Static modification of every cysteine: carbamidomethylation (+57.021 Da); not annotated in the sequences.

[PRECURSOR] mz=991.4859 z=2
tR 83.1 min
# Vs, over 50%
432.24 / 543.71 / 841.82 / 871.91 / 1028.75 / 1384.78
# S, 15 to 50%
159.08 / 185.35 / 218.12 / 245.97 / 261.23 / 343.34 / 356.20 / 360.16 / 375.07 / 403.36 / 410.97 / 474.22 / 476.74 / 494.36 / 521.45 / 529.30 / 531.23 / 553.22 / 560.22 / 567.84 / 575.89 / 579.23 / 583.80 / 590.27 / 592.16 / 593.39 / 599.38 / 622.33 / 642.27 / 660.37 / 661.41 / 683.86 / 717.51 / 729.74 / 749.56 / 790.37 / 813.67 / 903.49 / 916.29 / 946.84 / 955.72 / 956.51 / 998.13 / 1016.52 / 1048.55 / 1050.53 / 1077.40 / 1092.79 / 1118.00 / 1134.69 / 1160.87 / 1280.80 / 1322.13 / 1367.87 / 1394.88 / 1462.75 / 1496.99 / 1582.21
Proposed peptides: {"AIYHLDQLYGFGGEAEAK": "98%"}
Calculated mass: 1980.9581 Da; Error: -0.5 ppm; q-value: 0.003
Annotated peaks: 185.35 [b2+]; 218.12 [y2+]; 749.56 [y14++]; 841.82 [b7+]; 1028.75 [y10+]; 1118.00 [b9+]; 1322.13 [b11+]; 1367.87 [y13-NH3+]; 1384.78 [y13+]

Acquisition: Sampled organism(s): Deinococcus radiodurans R1 = ATCC 13939 = DSM 20539. The proteins had been digested by trypsin. Note that fragmentation was by HCD. Low-resolution MS/MS; allow 0.5 m/z on fragment masses.